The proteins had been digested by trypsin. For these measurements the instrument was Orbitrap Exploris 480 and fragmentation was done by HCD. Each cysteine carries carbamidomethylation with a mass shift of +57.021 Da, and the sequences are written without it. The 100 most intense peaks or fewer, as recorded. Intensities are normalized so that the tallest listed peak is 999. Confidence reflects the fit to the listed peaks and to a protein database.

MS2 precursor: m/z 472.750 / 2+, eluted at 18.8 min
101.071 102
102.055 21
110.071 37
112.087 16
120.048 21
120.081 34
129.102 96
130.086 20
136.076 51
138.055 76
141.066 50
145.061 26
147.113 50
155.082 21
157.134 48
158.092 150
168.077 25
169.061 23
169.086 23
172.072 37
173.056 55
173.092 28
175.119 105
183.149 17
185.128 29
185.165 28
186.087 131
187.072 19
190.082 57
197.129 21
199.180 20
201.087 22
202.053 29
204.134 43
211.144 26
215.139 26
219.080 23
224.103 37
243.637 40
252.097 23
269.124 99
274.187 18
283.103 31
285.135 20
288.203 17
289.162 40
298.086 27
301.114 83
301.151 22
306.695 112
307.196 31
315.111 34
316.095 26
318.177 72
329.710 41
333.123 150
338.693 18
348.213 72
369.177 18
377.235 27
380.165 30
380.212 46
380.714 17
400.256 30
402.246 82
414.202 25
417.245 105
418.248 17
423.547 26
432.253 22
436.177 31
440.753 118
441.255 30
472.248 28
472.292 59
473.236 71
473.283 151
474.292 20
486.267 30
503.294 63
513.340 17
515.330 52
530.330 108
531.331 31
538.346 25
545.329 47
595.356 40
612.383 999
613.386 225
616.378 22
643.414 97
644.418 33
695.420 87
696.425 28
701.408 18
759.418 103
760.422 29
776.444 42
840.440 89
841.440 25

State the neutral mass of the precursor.
943.485 Da, the result of (m/z minus 1.00728) times 2.

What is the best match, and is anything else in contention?
NAM(ox)PLLNR, 90%

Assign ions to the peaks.
- 112.087: Imm-R-NH3
- 158.092: a2
- 168.077: b2-H2O
- 169.061: b2-NH3
- 175.119: y1
- 183.149: internal-PL-CO
- 186.087: b2
- 211.144: internal-PL
- 219.080: internal-AM(ox)
- 269.124: b3-CH4SO
- 289.162: y2
- 306.695: y5 2+
- 307.196: y5 2+ M+1
- 315.111: b3-H2O
- 316.095: b3-NH3
- 333.123: b3
- 348.213: y6-CH4SO 2+
- 380.212: y6 2+
- 380.714: y6 2+ M+1
- 402.246: y3
- 440.753: prec-CH4SO 2+
- 441.255: prec-CH4SO 2+ M+1
- 515.330: y4
- 595.356: y5-NH3
- 612.383: y5
- 613.386: y5 M+1
- 695.420: y6-CH4SO
- 696.425: y6-CH4SO M+1
- 759.418: y6
- 760.422: y6 M+1

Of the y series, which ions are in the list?
y1, y2, y3, y4, y5 and y6.

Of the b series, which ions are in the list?
b2 and b3.

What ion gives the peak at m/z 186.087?
You are looking at b2 at m/z 186.087, which corresponds to the first 2 residues (NA), charge 1+.

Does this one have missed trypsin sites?
None present.